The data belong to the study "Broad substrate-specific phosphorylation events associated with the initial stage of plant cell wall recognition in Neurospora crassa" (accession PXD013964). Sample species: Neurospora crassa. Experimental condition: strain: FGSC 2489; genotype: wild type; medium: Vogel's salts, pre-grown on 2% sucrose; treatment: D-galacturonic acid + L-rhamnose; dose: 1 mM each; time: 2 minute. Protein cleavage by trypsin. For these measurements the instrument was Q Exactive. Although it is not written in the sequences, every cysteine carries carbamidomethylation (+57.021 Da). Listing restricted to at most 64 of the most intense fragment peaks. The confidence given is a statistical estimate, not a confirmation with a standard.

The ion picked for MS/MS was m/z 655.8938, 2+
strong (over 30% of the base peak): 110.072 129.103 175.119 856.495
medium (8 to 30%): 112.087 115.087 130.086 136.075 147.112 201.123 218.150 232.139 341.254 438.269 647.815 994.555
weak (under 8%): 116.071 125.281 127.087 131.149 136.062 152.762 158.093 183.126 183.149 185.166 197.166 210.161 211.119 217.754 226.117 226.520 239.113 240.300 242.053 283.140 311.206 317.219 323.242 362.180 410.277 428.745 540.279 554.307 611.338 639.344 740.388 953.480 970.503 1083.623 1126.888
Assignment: KVLNPQGSGIVAK
Posterior probability: 0.99
Calculated mass: 1309.7718 Da; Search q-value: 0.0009; Source protein: Nucleolar protein 16 (nop-16, Q7S0I1); Position in protein: 25-37
Fragment ions:
mz,ion
129.103,y(1)-18
856.495,y(9)
147.112,y(1)
218.150,y(2)
130.086,y(1)-17
994.555,b(10)
201.123,y(2)-17
341.254,b(3)
438.269,b(4)-17
1083.623,y(11)
428.745,y(9)^2
540.279,PQGSGI internal
283.140,PQG internal
317.219,y(3)
323.242,b(3)-18
210.161,b(2)-18